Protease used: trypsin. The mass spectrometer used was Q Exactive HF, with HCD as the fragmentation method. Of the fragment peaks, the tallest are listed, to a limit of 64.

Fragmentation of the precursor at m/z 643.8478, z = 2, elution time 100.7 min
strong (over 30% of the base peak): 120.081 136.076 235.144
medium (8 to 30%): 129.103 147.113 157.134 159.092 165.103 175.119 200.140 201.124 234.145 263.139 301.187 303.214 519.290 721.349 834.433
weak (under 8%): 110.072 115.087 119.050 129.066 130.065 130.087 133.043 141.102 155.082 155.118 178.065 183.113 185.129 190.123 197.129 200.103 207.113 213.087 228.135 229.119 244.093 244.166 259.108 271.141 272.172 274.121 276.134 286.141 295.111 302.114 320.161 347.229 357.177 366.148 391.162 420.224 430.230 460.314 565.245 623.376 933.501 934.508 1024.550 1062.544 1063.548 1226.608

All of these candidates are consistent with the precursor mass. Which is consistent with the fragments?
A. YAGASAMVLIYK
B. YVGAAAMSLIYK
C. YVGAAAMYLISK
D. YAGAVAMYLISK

YVGAAAMYLISK, choice C. Per candidate, the matched b and y ions number 1 for A, 5 for B, 8 for C and 5 for D.

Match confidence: 99%
Marked peaks:
129.103: y1-H2O
130.087: y1-NH3
136.076: imm(Y)
147.113: y1
200.103: int(GAA)
228.135: int(VGA)
234.145: y2
235.144: a2
263.139: b2
271.141: int(GAAA)
274.121: int(AAM)
320.161: b3
347.229: y3
366.148: int(AMY)
460.314: y4
623.376: y5
1024.550: y10